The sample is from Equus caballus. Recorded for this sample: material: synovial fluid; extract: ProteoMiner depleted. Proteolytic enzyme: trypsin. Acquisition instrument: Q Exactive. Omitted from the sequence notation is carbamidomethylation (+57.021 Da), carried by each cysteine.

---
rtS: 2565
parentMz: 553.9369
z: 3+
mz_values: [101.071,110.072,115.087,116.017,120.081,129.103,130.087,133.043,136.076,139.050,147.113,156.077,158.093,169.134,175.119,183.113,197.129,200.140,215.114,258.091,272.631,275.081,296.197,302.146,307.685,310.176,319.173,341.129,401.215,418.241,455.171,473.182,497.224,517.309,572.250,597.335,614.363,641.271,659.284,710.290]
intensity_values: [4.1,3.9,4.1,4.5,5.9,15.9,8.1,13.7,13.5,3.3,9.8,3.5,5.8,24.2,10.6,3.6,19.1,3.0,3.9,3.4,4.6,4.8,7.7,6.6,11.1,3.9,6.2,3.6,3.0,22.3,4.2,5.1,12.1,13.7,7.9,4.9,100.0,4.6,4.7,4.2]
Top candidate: NPCTVSCNIPVVSGR (near certain)
Elemental formula: C67H114N22O23S2 | Calculated mass: 1658.7869 Da | Explained intensity: 72% | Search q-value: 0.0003 | Protein: Fibrinogen beta chain (FGB, F6PH38) | Order not fixed by the main ion series: N1-T4, C7-I9, S13-G14
Peaks accounted for: imm C(cam) 133.043, y1-NH3 158.093, int. PV-CO 169.134, y1 175.119, int. PV 197.129, y2-NH3 215.114, int. PC 258.091, int. CN 275.081, int. PVV 296.197, y3-NH3 302.146, y6^2 307.685, y3 319.173, y4-NH3 401.215, y4 418.241, b4-H2O 455.171, b4 473.182, y5 517.309, b5 572.250, y6-NH3 597.335, y6 614.363, b6-H2O 641.271, b6 659.284